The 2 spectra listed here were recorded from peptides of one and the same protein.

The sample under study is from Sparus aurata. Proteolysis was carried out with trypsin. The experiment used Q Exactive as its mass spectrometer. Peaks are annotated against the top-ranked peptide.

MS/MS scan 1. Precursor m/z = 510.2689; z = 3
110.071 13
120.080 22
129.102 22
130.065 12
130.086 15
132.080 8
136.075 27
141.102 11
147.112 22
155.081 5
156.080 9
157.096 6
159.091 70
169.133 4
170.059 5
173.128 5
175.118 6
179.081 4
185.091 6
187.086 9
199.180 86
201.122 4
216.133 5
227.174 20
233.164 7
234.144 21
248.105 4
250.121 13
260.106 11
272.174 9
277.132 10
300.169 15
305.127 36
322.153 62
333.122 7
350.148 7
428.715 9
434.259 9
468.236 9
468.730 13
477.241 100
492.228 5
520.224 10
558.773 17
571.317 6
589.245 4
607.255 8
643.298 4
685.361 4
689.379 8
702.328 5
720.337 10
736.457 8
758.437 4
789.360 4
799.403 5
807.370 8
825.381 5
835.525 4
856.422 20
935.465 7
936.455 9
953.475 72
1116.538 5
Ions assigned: y1 at 147.112; y2 at 234.144; y4 at 434.259; y5 at 571.317; y6 at 685.361; y7 at 799.403; y8 at 856.422; y8²⁺ at 428.715; y9 at 953.475; y9²⁺ at 477.241; y10 at 1116.538; y10²⁺ at 558.773; b2 at 227.174; y1-H2O at 129.102; y1-NH3 at 130.086; y2-H2O at 216.133; y9-H2O at 935.465; y9-NH3 at 936.455; y9-H2O²⁺ at 468.236; y9-NH3²⁺ at 468.730; y11-NH3²⁺ at 643.298; a2 at 199.180; internal PG at 155.081; internal SL-CO at 173.128; internal SL at 201.122; internal LW-CO at 272.174; internal LW at 300.169; internal WY-CO at 322.153; internal WY at 350.148; internal PGNNH at 520.224; internal PGNNHS at 607.255; imm(H) at 110.071; imm(Y) at 136.075; imm(W) at 159.091
Candidate: LLWYPGNNHSLSK
Confidence: 0.99

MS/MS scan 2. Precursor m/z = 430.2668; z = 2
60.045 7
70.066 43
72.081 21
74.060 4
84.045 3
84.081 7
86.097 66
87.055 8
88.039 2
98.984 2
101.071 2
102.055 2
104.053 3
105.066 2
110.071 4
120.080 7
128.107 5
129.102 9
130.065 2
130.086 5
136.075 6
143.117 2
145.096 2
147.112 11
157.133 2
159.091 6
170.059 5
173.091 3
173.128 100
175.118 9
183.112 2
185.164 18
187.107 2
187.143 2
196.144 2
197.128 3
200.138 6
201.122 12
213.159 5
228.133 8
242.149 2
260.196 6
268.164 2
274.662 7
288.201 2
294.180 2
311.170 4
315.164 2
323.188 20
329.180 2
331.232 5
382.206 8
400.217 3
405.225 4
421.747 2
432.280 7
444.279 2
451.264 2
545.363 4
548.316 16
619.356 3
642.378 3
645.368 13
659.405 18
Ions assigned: y1 at 147.112; y2 at 260.196; y3 at 331.232; y4 at 432.280; y5 at 545.363; y6 at 659.405; b2 at 201.122; b3 at 315.164; y1-H2O at 129.102; y1-NH3 at 130.086; y6-NH3 at 642.378; b2-H2O at 183.112; a1 at 60.045; a2 at 173.128; parent-NH3²⁺ at 421.747; internal TA-CO at 145.096; internal TA at 173.091; internal IN-CO at 200.138; internal IN at 228.133; internal NLT-H2O at 311.170; internal NLT at 329.180; internal NLTA at 400.217; imm(T) at 74.060; imm(K-NH3) at 84.081; imm(L/I) at 86.097; imm(N) at 87.055
Candidate: SINLTALK
Confidence: 0.99

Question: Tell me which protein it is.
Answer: Acylamino-acid-releasing enzyme (apeh, A0A671UZN5).

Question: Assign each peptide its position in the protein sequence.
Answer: SINLTALK (151-158), LLWYPGNNHSLSK (719-731).

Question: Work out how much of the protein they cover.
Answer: They cover 3% of the protein, 21 of its 752 residues.